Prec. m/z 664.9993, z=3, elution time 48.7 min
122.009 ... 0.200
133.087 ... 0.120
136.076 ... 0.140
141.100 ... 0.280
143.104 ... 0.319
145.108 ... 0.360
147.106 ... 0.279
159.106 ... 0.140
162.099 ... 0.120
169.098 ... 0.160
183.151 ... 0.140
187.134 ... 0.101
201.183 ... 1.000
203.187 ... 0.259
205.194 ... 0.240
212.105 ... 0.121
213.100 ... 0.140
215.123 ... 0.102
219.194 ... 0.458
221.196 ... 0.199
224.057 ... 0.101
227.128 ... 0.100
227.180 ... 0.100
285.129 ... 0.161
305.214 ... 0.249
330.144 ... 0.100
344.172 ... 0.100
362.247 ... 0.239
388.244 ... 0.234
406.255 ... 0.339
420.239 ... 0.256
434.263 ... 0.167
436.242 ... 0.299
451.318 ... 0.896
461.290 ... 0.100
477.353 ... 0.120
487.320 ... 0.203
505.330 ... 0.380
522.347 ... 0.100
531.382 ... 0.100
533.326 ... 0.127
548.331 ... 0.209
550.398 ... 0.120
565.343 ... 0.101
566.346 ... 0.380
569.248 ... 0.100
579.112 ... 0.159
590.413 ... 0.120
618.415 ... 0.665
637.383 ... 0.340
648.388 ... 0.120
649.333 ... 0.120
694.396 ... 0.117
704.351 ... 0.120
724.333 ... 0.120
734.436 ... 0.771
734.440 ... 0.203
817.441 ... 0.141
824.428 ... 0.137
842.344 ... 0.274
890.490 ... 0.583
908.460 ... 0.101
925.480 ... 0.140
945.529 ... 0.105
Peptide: (itraq8)-TVLC(mmts)GTC(mmts)GQPADK(itraq8), 99%
Modified residues: an iTRAQ 8-plex tag on the N-terminus, methylthio (MMTS) blocking on C4, methylthio (MMTS) blocking on C7 and an iTRAQ 8-plex tag on K13
Elemental formula: C68[13C]14H141N21[15N]2O25S4
Monoisotopic mass: 1991.9762 Da
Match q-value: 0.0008
From protein: Prelamin-A/C (LMNA, P02545)
Residues: 585-597
Organism: Homo sapiens
Fragment ions:
122.009 ... 0.200 <none>
133.087 ... 0.120 <none>
136.076 ... 0.140 <none>
141.100 ... 0.280 <none>
143.104 ... 0.319 <none>
145.108 ... 0.360 <none>
147.106 ... 0.279 <none>
159.106 ... 0.140 <none>
162.099 ... 0.120 <none>
169.098 ... 0.160 <none>
183.151 ... 0.140 <none>
187.134 ... 0.101 <none>
201.183 ... 1.000 <none>
203.187 ... 0.259 <none>
205.194 ... 0.240 <none>
212.105 ... 0.121 <none>
213.100 ... 0.140 <none>
215.123 ... 0.102 <none>
219.194 ... 0.458 <none>
221.196 ... 0.199 <none>
224.057 ... 0.101 <none>
227.128 ... 0.100 <none>
227.180 ... 0.100 <none>
285.129 ... 0.161 <none>
305.214 ... 0.249 <intact tag>
330.144 ... 0.100 <none>
344.172 ... 0.100 <none>
362.247 ... 0.239 <none>
388.244 ... 0.234 <none>
406.255 ... 0.339 <none>
420.239 ... 0.256 <none>
434.263 ... 0.167 <none>
436.242 ... 0.299 <none>
451.318 ... 0.896 <y1+>
461.290 ... 0.100 <none>
477.353 ... 0.120 <none>
487.320 ... 0.203 <b2-H2O+>
505.330 ... 0.380 <b2+>
522.347 ... 0.100 <none>
531.382 ... 0.100 <none>
533.326 ... 0.127 <none>
548.331 ... 0.209 <y2-H2O+>
550.398 ... 0.120 <none>
565.343 ... 0.101 <none>
566.346 ... 0.380 <y2+>
569.248 ... 0.100 <none>
579.112 ... 0.159 <none>
590.413 ... 0.120 <a3+>
618.415 ... 0.665 <b3+>
637.383 ... 0.340 <y3+>
648.388 ... 0.120 <none>
649.333 ... 0.120 <none>
694.396 ... 0.117 <none>
704.351 ... 0.120 <none>
724.333 ... 0.120 <none>
734.436 ... 0.771 <y4+>
734.440 ... 0.203 <none>
817.441 ... 0.141 <none>
824.428 ... 0.137 <b5+>
842.344 ... 0.274 <none>
890.490 ... 0.583 <none>
908.460 ... 0.101 <none>
925.480 ... 0.140 <b6+>
945.529 ... 0.105 <none>

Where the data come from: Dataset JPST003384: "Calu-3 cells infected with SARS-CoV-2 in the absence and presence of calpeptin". The analysed material came from Homo sapiens. Conditions of this sample: strain: Calu-3; material: cells. For digestion, trypsin was used. The instrument in this experiment was TripleTOF 5600.